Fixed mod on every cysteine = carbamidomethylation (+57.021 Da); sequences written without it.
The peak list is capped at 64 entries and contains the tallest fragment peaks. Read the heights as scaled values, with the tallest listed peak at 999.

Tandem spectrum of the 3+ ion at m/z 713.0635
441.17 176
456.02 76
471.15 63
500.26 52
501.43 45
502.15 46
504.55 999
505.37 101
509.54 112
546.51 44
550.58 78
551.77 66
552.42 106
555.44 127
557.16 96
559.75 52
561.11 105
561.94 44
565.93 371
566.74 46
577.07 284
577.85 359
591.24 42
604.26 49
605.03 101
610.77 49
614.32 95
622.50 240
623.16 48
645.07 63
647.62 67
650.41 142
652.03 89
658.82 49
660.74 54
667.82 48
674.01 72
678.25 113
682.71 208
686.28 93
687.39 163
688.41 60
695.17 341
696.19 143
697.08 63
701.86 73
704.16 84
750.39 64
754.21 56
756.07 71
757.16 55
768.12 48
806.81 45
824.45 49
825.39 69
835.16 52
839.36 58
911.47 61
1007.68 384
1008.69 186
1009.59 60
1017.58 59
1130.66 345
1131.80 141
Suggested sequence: LSKETSEELLPPPVQTQIK
How sure: possible, 45%
Precursor neutral mass: 2136.169 Da
Peak assignments:
441.17 → b4-17
504.55 → y9^2
509.54 → b9^2
561.11 → y10^2
565.93 → b10^2
614.32 → b11^2
1007.68 → y9
1008.69 → y9 13C
1017.58 → b9
1130.66 → b10
1131.80 → b10 13C

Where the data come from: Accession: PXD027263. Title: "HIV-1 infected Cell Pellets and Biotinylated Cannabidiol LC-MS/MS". The sample material stems from Homo sapiens. The study asks whether cannabidiol (CBD) acts on autophagy in HIV-1 infected myeloid cells. Lysates of HIV-1 infected U1 monocytes and PMA-differentiated U1 macrophages were pulled down with biotinylated CBD or D-biotin control on streptavidin beads, washed at low (TNE50) or high (TNE300) salt, and bound proteins were identified by LC-MS/MS. The protein sample was treated with trypsin for digestion. Acquisition: CID on Orbitrap Fusion. Fragment masses are of low resolution, good to about 0.5 m/z.